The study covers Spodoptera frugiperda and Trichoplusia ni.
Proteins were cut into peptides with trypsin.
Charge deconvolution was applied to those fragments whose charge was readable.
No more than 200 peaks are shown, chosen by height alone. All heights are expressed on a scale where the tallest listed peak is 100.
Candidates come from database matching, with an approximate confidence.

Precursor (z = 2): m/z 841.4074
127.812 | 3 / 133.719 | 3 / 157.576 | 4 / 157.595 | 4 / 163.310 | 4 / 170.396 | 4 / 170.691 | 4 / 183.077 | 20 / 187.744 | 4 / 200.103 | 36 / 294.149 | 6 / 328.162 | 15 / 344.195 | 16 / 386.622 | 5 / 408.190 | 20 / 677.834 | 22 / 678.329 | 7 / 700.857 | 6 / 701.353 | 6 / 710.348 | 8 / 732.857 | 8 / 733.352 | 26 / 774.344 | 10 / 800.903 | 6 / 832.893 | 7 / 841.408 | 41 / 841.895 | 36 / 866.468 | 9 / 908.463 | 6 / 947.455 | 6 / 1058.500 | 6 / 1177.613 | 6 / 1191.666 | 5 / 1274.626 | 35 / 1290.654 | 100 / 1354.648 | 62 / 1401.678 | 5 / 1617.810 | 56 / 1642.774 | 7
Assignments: 294.149 = y2 +M[Oxidation]K; 408.190 = y3 +N; 774.344 = y7; 1058.500 = y9 +QR; 1354.648 = y12 +PAQ; 677.834 = y12^2; 200.103 = b2 +AQ; 328.162 = b3 +Q; 908.463 = b8; 1274.626 = b12; 344.195 = y3-CH4SO; 710.348 = y7-CH4SO; 1290.654 = y12-CH4SO; 733.352 = y13-NH3^2; 183.077 = b2-NH3; 832.893 = parent-NH3^2; 841.408 = parent^2
Possible sequences:
1) AQQPAQQRPGPN[Deamidated]NM[Oxidation]K - 90%
Mods: deamidation on N12 and oxidation on M14
Elemental formula: C68H112N24O24S
Theoretical neutral mass: 1680.8002 Da
Explained intensity: 69%
Bond coverage: 6 of 14
Organism: Trichoplusia ni
Order taken from the database: A1-Q2, P4-Q6, Q7-R8, P9-N12, M14-K15